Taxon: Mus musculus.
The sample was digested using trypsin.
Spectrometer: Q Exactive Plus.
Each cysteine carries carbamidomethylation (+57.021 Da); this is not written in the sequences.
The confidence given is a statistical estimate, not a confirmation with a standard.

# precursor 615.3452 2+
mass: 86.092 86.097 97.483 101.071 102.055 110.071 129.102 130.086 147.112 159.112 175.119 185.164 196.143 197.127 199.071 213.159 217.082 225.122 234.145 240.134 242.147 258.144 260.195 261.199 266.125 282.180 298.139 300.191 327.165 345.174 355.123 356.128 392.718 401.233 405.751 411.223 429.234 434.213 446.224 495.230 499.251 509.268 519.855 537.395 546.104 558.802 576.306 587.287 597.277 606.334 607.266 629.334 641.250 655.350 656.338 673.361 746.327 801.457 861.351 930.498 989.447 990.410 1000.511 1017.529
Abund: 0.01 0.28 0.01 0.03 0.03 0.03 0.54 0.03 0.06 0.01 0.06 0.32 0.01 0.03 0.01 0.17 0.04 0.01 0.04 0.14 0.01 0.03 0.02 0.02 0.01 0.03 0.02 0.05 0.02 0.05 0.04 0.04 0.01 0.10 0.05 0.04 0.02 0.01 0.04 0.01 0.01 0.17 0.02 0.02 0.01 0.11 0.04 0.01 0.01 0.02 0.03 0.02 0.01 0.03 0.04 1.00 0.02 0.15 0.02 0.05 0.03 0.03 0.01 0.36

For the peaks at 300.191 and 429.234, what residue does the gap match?
A residue mass of 129.043, that of glutamate (E), matches the observed gap of 129.043.

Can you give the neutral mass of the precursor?
1228.676 Da, i.e. (m/z − 1.00728) × 2.

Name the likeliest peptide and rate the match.
IVSEKPTTQAR
Confidence in the match: near certain, 99%
Could also be: nothing close

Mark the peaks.
86.10 (imm(L/I)), 101.07 (imm(Q)), 102.06 (imm(E)), 175.12 (y1), 185.16 (a2), 199.07 (internal SE-H2O), 213.16 (b2), 217.08 (internal SE), 240.13 (internal EK-H2O), 258.14 (internal EK), 282.18 (b3-H2O), 300.19 (b3), 327.17 (internal SEK-H2O), 345.17 (internal SEK), 392.72 (y7-NH3^2+), 401.23 (y7^2+), 411.22 (b4-H2O), 429.23 (b4), 499.25 (internal PTTQA), 509.27 (y9^2+), 558.80 (y10^2+), 576.31 (y5), 606.33 (parent-H2O^2+), 655.35 (y6-H2O), 656.34 (y6-NH3), 673.36 (y6), 801.46 (y7), 930.50 (y8), 1000.51 (y9-NH3), 1017.53 (y9)